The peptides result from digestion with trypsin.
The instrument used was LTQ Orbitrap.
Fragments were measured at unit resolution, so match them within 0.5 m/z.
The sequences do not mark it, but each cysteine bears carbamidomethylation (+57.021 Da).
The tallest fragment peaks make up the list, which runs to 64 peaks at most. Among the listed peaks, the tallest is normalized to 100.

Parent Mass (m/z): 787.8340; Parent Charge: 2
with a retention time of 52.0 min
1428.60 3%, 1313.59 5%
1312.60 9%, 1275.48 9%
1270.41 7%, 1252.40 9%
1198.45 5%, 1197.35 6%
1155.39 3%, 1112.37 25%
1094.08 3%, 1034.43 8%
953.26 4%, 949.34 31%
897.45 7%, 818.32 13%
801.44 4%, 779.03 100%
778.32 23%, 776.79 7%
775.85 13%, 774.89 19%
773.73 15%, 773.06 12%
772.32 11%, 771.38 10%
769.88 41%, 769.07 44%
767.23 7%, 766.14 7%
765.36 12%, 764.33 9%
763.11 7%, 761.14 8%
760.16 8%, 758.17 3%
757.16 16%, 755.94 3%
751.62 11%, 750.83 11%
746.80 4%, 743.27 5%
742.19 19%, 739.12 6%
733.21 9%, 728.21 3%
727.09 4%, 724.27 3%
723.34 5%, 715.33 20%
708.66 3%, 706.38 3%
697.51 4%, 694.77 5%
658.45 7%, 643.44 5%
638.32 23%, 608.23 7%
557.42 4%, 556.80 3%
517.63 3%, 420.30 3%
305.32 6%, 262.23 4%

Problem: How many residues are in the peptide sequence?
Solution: Number of residues: 13.

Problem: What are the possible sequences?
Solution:
1. EGIYYMCTHDGTK (0.99)

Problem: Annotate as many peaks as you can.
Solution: 420.30: y4 | 818.32: y7 | 949.34: y8 | 1112.37: y9 | 556.80: y9++ | 1275.48: y10 | 638.32: y10++ | 694.77: y11++ | 723.34: y12++ | 757.16: b6 | 1155.39: b9 | 1270.41: b10 | 608.23: b5-H2O | 1252.40: b10-H2O | 779.03: parent-H2O++ | 758.17: b6 M+1